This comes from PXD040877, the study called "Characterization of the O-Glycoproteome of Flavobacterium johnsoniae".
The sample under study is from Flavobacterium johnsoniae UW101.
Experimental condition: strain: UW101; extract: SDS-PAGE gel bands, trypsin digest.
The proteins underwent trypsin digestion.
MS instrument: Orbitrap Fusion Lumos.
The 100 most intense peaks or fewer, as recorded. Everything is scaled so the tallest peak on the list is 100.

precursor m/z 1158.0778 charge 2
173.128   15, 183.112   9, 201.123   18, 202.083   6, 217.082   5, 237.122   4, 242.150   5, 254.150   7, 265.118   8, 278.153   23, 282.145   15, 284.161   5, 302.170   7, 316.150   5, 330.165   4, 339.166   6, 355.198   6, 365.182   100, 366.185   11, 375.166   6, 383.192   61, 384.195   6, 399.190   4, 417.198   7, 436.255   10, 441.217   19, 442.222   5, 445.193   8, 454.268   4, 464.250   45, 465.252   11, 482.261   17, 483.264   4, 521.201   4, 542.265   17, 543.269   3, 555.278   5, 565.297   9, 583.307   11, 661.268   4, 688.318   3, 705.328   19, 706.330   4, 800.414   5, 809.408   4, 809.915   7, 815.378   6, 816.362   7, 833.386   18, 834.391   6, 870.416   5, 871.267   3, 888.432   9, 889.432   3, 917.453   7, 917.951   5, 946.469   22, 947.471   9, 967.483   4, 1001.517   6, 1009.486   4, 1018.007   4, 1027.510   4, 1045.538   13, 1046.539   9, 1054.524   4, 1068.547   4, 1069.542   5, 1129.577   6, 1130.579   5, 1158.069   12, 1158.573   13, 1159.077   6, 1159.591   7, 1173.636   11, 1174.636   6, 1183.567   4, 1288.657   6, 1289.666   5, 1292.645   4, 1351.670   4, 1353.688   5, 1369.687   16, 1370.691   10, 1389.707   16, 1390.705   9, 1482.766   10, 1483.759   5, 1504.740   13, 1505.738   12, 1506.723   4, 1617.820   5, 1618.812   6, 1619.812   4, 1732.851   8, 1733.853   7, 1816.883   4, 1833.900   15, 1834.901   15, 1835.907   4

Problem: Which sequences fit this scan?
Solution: (-17.03)-QAVTVTDLDTDKVIQYTYMK
Certainty: 99%

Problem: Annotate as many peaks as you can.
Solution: 173.13 is int(VT-CO), 183.11 is int(VT-H2O), 201.12 is int(VT), 217.08 is int(TD), 242.15 is int(IQ), 254.15 is a(3), 265.12 is b(3)-NH3, 278.15 is y(2), 282.15 is b(3), 284.16 is int(TVT-H2O), 302.17 is int(TVT), 316.15 is int(VTD), 330.17 is int(TDL), 355.20 is a(4), 365.18 is b(4)-H2O, 366.19 is b(4)-H2O iso1, 383.19 is b(4), 384.20 is b(4) iso1, 417.20 is int(TVTD), 441.22 is y(3), 442.22 is y(3) iso1, 445.19 is int(TDLD), 454.27 is a(5), 464.25 is b(5)-H2O, 465.25 is b(5)-H2O iso1, 482.26 is b(5), 483.26 is b(5) iso1, 542.27 is y(4), 543.27 is y(4) iso1, 565.30 is b(6)-H2O, 583.31 is b(6), 705.33 is y(5), 706.33 is y(5) iso1, 800.41 is y(13)-H2O++, 809.41 is y(13)++, 809.92 is y(13)++ iso1, 815.38 is y(6)-H2O, 816.36 is y(6)-NH3, 833.39 is y(6), 834.39 is y(6) iso1, 917.45 is y(15)++, 917.95 is y(15)++ iso1, 946.47 is y(7), 947.47 is y(7) iso1, 1009.49 is b(10)-H2O, 1045.54 is y(8), 1046.54 is y(8) iso1, 1173.64 is y(9), 1174.64 is y(9) iso1, 1288.66 is y(10), 1289.67 is y(10) iso1, 1351.67 is b(13)-H2O, 1369.69 is b(13), 1370.69 is b(13) iso1, 1389.71 is y(11), 1390.71 is y(11) iso1, 1482.77 is b(14), 1483.76 is b(14) iso1, 1504.74 is y(12), 1505.74 is y(12) iso1, 1617.82 is y(13), 1618.81 is y(13) iso1, 1619.81 is y(13) iso2, 1732.85 is y(14), 1733.85 is y(14) iso1, 1833.90 is y(15), 1834.90 is y(15) iso1, 1835.91 is y(15) iso2

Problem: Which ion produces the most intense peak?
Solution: m/z 365.182 = b(4)-H2O; the first 4 residues (QAVT), charge 1+ after loss of water.